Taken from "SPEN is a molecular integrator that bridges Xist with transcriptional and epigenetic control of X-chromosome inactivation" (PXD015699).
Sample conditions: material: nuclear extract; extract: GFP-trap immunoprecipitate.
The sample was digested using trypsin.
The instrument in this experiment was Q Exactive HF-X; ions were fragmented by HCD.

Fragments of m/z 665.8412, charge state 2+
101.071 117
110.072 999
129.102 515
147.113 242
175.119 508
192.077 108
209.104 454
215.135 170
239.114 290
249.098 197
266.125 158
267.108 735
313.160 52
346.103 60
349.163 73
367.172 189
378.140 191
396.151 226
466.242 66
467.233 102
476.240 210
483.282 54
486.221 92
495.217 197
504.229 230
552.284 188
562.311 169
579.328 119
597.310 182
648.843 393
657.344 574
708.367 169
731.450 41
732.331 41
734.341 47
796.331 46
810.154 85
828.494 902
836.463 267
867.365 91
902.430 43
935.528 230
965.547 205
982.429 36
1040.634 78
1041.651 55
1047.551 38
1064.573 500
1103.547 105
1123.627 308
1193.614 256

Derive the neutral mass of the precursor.
Applying (m/z − 1.00728) × 2 yields 1329.668 Da.

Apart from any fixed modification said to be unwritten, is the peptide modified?
Nope.

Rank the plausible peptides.
HEEVKELYQR - 99%

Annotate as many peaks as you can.
| m/z | ion |
|---|---|
| 175.119 | y1 +R |
| 466.242 | y3 +YQ |
| 579.328 | y4 +L |
| 708.367 | y5 +E |
| 836.463 | y6 +K |
| 935.528 | y7 +V |
| 1064.573 | y8 +E |
| 1193.614 | y9 +E |
| 597.310 | y9++ |
| 267.108 | b2 +HE |
| 396.151 | b3 +E |
| 495.217 | b4 +V |
| 1047.551 | y8-NH3 |
| 249.098 | b2-H2O |
| 378.140 | b3-H2O |
| 734.341 | b6-H2O |
| 239.114 | a2 |
| 101.071 | imm(Q) |
| 110.072 | imm(H) |
Likely co-fragmented peptide: AHGTHPAISTLAR, 2+, precursor 666.36. Ions: b2 209.104, b3 266.125, b4 367.172, b5 504.229, y8 828.494, y9 965.547, y11 1123.627